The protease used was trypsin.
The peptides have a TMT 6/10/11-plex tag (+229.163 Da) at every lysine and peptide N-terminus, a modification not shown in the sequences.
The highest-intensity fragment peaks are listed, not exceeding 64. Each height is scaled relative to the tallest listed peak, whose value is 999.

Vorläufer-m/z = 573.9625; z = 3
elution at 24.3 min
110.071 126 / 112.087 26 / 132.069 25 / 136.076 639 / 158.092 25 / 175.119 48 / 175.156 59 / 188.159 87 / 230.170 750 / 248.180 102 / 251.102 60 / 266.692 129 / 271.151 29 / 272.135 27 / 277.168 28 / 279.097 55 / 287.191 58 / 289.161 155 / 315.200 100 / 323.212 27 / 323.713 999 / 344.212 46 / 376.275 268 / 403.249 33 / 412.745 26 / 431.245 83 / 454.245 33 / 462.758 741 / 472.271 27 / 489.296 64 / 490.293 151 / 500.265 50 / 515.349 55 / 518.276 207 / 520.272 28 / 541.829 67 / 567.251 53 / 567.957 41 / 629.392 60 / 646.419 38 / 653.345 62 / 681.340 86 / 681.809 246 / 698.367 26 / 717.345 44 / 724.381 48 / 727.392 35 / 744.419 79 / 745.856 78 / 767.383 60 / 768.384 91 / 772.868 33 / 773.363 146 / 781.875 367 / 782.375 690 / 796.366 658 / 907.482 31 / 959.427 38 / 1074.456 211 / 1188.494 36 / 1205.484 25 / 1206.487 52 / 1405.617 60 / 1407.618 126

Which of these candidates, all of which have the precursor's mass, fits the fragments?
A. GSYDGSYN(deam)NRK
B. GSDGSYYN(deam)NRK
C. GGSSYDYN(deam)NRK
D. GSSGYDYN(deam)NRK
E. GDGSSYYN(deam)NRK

Option C.

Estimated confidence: very strong
Assigned peaks: 323.713 y3²⁺, 230.170 tag ion, 462.758 y5²⁺, 796.366 b6, 136.076 imm. Y, 376.275 y1, 1074.456 b8, 518.276 b4, 266.692 y2²⁺, 315.200 y3-NH3²⁺, 681.340 b5, 431.245 b3, 744.419 y4-NH3, 653.345 a5, 251.102 internal-SY, 629.392 y3-NH3, 287.191 b1, 515.349 y2-NH3, 279.097 internal-YD, 500.265 b4-H2O, 344.212 b2, 717.345 y10²⁺, 567.957 parent-H2O³⁺, 959.427 b7, 646.419 y3, 1188.494 b9, 454.245 y5-NH3²⁺, 403.249 a3, 907.482 y5-NH3, 271.151 internal-NR, 520.272 y6²⁺, 112.087 imm. R-NH3